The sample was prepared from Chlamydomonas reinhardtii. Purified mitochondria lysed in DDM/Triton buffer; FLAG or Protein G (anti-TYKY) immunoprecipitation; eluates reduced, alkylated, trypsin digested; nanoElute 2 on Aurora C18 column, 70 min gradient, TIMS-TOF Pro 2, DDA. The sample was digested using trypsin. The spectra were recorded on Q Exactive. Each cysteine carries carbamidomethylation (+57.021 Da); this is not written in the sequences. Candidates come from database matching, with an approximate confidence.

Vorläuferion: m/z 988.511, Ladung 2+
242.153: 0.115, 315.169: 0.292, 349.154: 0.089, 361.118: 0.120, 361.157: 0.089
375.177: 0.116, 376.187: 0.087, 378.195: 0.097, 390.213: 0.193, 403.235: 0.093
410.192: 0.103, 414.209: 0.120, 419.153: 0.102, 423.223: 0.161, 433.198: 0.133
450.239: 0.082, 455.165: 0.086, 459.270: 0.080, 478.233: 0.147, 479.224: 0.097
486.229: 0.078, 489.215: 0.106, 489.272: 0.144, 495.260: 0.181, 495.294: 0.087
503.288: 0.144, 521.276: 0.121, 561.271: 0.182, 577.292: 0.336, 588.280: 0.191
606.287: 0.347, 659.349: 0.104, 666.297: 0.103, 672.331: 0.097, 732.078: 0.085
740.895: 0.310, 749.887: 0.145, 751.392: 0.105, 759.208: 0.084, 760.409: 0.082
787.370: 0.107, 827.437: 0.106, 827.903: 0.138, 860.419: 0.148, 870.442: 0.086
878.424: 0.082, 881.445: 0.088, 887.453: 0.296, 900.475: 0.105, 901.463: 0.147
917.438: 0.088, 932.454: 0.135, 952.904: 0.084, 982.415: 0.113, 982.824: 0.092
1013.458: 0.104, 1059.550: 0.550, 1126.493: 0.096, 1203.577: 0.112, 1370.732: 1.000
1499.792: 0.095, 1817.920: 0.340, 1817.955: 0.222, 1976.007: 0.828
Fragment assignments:
mz,ion
659.349,y6
887.453,y8 +DL
1059.550,y10 +AT
1370.732,y13 +PTL
749.887,y14^2+ +Q
1817.955,y17 +VGY
315.169,b4
478.233,b5 +Y
606.287,b6 +Q
414.209,y3-H2O
870.442,y8-NH3
521.276,y10-H2O^2+
740.895,y14-H2O^2+
900.475,y17-H2O^2+
588.280,b6-H2O
787.370,b8-NH3
450.239,a5
1976.007,parent
349.154,internal GYQ
Peptide matches:
1. SAVGYQPTLATDLGGLQER, 0.90
Modified residues: none | Elemental formula: C85H138N24O30 | Bonds covered: 7 of 18 | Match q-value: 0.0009 | Protein match: ATP synthase subunit beta, mitochondrial (ATP2, P38482) | Position in protein: 306-324 | Organism: Chlamydomonas reinhardtii | Observed mass: 1975.007 Da